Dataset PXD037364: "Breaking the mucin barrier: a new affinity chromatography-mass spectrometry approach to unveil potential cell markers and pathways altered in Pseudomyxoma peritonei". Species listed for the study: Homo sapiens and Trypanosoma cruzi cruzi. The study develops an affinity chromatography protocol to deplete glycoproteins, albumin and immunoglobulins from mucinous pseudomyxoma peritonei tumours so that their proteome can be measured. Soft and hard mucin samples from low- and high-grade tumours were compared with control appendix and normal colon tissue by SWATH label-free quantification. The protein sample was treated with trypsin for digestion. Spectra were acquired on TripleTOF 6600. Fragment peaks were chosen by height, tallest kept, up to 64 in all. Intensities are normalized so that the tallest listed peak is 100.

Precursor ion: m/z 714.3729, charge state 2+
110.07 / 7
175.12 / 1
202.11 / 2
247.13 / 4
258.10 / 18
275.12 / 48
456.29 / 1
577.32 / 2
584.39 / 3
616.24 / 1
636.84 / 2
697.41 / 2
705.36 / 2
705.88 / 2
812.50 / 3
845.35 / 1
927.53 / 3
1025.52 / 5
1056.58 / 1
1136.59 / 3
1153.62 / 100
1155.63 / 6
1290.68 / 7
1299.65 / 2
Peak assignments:
* 110.07 = imm(H)
* 247.13 = a2
* 275.12 = b2
* 584.39 = y5
* 616.24 = b5
* 636.84 = y11-H2O(2+)
* 812.50 = y7
* 927.53 = y8
* 1056.58 = y9
* 1136.59 = y10-NH3
* 1153.62 = y10
* 1290.68 = y11
Match: HHPEDVEPALRK
Estimated confidence: 99%
Also possible: none close
Chemical formula: C62H98N20O19; Calculated monoisotopic mass: 1426.7317 Da; Mass error: -0.3 ppm; Bonds covered: 6 of 11; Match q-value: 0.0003; Precursor neutral mass: 1426.731 Da; Order not shown by the fragments: V6-E7, P8-K12